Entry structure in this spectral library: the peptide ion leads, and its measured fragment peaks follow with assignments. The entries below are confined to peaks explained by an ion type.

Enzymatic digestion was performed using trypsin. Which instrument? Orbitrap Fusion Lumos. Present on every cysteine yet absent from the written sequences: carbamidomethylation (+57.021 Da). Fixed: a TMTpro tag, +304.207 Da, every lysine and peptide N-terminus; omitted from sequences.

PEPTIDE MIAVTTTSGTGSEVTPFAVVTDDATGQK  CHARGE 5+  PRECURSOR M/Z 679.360
186.087 53 internal GQ
201.123 49 internal VT
217.133 73 internal PF-CO
231.061 46 internal DD
245.128 111 internal PF
281.678 114 y2-NH3²⁺
305.216 51 intact tag
310.191 71 y3-NH3²⁺
316.166 251 internal PFA
332.108 121 internal TDD
360.225 117 y4-H2O²⁺
403.146 74 internal TDDA
415.233 203 internal PFAV
436.257 147 b1
451.320 999 y1
514.302 120 internal PFAVV
549.339 319 b2
562.351 120 y2-NH3
579.378 240 y2
619.371 142 y3-NH3
620.376 874 b3
636.400 555 y3
719.444 628 b4
737.449 204 y4
802.489 115 b5-H2O
808.486 78 y5
820.492 203 b5
903.529 89 b6-H2O
921.538 85 b6
923.511 77 y6
1038.542 65 y7
1091.609 56 b8-H2O
1139.586 68 y8
1238.652 61 y9
Match confidence: almost certain, 99%

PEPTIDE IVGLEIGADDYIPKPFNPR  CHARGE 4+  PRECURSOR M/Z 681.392
136.075 76 imm(Y)
171.112 41 internal GL
272.171 61 y2
302.098 45 internal ADD
305.214 63 intact tag
315.671 79 y5²⁺
359.118 90 internal GADD
386.213 41 y3
390.303 65 a1
394.124 36 internal DDY
418.298 232 b1
517.366 167 b2
530.361 90 internal PK
574.387 592 b3
580.347 999 y7²⁺
630.334 231 y5
636.889 144 y8²⁺
659.477 75 a4
687.471 457 b4
718.421 158 y9²⁺
775.935 120 y10²⁺
788.519 68 a5
816.513 922 b5
833.447 119 y11²⁺
868.966 82 y12²⁺
897.476 323 y13²⁺
929.598 91 b6
954.017 55 y14²⁺
986.621 30 b7
1159.688 323 y7
1287.708 41 b10
Match confidence: almost certain, 99%

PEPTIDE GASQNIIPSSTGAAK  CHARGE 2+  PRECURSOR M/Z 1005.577
433.275 48 b2
451.320 158 y1
520.303 72 b3
522.356 117 y2
620.370 55 a4
648.365 89 b4
650.415 131 y4
751.463 68 y5
762.406 334 b5
847.495 129 a6
875.489 507 b6
971.546 59 b7-NH3
988.573 716 b7
1022.578 999 y8
1135.669 143 y9
Match confidence: almost certain, 99%

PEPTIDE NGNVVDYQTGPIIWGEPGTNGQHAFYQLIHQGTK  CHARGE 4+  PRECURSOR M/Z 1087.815
136.075 165 imm(Y)
183.149 187 internal PI-CO
211.144 85 internal PI
256.128 79 internal TGP
268.165 98 internal GPI
292.128 76 internal YQ
324.227 78 internal PII
369.213 71 internal TGPI
419.257 71 b1
437.756 194 y5²⁺
451.320 138 y1
552.367 66 y2
590.320 282 b3
609.388 410 y3
661.395 99 a4
689.389 483 b4
720.424 83 y4-NH3
737.448 307 y4
767.737 184 y18³⁺
768.073 363 y18³⁺+i
788.457 530 b5
873.982 79 y12²⁺
874.503 494 y5
903.484 831 b6
966.521 75 y14²⁺
987.589 137 y6
1066.547 326 b7
1100.675 80 y7
1142.596 170 y18-NH3²⁺
1151.104 650 y18²⁺
1151.605 999 y18²⁺+i
1194.604 365 b8
1207.121 76 y19-NH3²⁺
1235.627 105 y20-NH3²⁺
1244.137 235 y20²⁺
1244.637 443 y20²⁺+i
1277.640 62 b9-H2O
1295.652 220 b9
1335.659 86 b10-NH3
1337.176 182 y21²⁺
1337.677 442 y21²⁺+i
1352.673 310 b10
1538.861 66 y10
1609.897 64 y11
Match confidence: almost certain, 99%

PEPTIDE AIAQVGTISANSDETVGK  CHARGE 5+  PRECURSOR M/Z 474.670
226.164 133 y1²⁺
299.098 89 internal NSD-H2O
305.214 202 intact tag
317.109 113 internal NSD
376.251 246 b1
451.320 999 y1
489.336 463 b2
508.341 657 y2
560.373 352 b3
607.410 85 y3
688.431 424 b4
787.498 60 b5
927.553 37 b7-H2O
945.567 41 b7
Match confidence: almost certain, 99%